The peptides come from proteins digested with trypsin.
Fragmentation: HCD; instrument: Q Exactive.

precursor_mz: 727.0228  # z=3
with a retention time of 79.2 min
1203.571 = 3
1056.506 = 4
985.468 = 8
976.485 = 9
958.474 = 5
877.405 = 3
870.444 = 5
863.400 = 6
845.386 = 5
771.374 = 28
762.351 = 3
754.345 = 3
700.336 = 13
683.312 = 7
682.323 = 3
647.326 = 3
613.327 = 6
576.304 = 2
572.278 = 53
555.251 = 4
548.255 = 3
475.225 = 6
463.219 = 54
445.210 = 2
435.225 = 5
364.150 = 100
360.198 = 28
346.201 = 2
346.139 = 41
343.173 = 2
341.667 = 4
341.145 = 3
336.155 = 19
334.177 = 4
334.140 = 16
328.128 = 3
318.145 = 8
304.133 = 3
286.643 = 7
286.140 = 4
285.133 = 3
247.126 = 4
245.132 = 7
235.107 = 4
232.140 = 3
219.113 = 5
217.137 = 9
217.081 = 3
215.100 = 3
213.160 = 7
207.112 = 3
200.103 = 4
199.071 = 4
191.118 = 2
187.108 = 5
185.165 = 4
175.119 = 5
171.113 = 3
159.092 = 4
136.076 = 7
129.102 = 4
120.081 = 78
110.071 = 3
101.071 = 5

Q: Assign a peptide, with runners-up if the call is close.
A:
- MLVGM(ox)VDTIFADVAQPDQGR - 0.98

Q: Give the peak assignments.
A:
mz,ion
175.119,y(1)
232.140,y(2)
360.198,y(3)
475.225,y(4)
572.278,y(5)
286.643,y(5)²⁺
700.336,y(6)
771.374,y(7)
870.444,y(8)
985.468,y(9)
1056.506,y(10)
1203.571,y(11)
245.132,b(2)
548.255,b(5)
647.326,b(6)
762.351,b(7)
863.400,b(8)
976.485,b(9)
343.173,y(3)-NH3
555.251,y(5)-NH3
682.323,y(6)-H2O
683.312,y(6)-NH3
341.667,y(6)-H2O²⁺
754.345,y(7)-NH3
845.386,b(8)-H2O
958.474,b(9)-H2O
217.137,a(2)
171.113,internal VA
185.165,internal LV-CO
187.108,internal VD-CO
191.118,internal FA-CO
199.071,internal DT-H2O
200.103,internal AQ
213.160,internal LV
215.100,internal VD
217.081,internal DT
219.113,internal FA
286.140,internal ADV
304.133,internal VGM(ox)
334.140,internal FAD
341.145,internal QPD
101.071,imm. Q
120.081,imm. F

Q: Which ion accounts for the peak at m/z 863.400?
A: The peak at m/z 863.400 is assigned to b(8), which represents the first 8 residues (MLVGMVDT), charge 1+.